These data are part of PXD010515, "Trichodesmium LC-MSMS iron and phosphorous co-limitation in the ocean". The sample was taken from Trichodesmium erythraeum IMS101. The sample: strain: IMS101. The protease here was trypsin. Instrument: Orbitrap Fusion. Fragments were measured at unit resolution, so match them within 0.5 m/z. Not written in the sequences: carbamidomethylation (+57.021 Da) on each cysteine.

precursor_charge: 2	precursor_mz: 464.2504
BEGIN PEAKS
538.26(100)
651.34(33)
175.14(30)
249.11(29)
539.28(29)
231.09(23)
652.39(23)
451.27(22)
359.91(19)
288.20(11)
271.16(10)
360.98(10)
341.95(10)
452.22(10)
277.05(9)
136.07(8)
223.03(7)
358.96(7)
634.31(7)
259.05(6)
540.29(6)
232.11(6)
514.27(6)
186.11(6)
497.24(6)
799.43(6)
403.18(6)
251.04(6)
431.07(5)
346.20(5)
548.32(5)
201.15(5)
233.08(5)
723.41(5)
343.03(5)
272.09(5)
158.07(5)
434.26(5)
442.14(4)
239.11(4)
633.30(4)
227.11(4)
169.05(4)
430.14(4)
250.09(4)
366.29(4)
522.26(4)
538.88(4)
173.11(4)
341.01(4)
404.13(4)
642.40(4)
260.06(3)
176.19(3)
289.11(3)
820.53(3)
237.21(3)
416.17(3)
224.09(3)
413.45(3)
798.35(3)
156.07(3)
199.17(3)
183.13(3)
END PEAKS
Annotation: 175.14: y1, 288.20: y2, 451.27: y3, 538.26: y4, 651.34: y5, 798.35: y6, 277.05: b2, 158.07: y1-NH3, 271.16: y2-NH3, 434.26: y3-NH3, 634.31: y5-NH3, 259.05: b2-H2O, 249.11: a2, 136.07: imm(Y)
Rank 1: EFLSYLR
P(correct): 99%
Error: +0.1 ppm
Explained intensity: 47%
Backbone bonds with an ion: 6 of 6
Precursor neutral mass: 926.486 Da